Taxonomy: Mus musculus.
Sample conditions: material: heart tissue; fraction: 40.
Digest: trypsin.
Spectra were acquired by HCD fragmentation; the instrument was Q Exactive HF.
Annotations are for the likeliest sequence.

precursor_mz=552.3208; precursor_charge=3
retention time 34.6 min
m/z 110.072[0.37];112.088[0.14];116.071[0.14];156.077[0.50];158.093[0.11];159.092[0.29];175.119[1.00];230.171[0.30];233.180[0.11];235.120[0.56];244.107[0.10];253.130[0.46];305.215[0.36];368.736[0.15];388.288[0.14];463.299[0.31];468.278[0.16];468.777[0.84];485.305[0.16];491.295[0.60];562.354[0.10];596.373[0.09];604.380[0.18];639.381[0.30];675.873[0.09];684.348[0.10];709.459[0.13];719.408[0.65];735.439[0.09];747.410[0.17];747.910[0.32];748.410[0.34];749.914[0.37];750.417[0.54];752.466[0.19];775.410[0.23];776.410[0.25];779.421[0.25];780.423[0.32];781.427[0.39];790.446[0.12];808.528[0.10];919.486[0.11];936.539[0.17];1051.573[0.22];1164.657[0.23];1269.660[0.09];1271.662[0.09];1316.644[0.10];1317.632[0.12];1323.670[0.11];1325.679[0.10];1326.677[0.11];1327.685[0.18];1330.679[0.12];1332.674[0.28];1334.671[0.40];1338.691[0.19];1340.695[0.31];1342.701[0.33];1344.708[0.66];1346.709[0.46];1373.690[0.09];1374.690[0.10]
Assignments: 175.119 is y_1 +R | 368.736 is y_3²⁺ +K[TMTpro]E | 936.539 is y_5 +AE | 468.777 is y_5²⁺ | 1051.573 is y_6 +D | 1164.657 is y_7 +I | 491.295 is b_1 +[TMTpro]-W | 604.380 is b_2 +I | 719.408 is b_3 +D | 790.446 is b_4 +A | 919.486 is b_5 +E | 158.093 is y_1-NH3 | 463.299 is a_1 | 112.088 is imm. R-NH3 | 159.092 is imm. W | 305.215 is tag ion
Putative peptide: [TMTpro]-WIDAEK[TMTpro]ER (confident)
PTMs: a TMTpro tag on the N-terminus and a TMTpro tag on K6; Elemental formula: C62[13C]14H121N15[15N]4O21; Calculated mass: 1653.9336 Da; Mass error: +4.2 ppm; Backbone bonds with an ion: 6 of 7; Protein: Mitochondrial inner membrane m-AAA protease component paraplegin (Spg7, Q3ULF4); Location: 763-770; Taxon: Mus musculus; Neutral mass: 1653.941 Da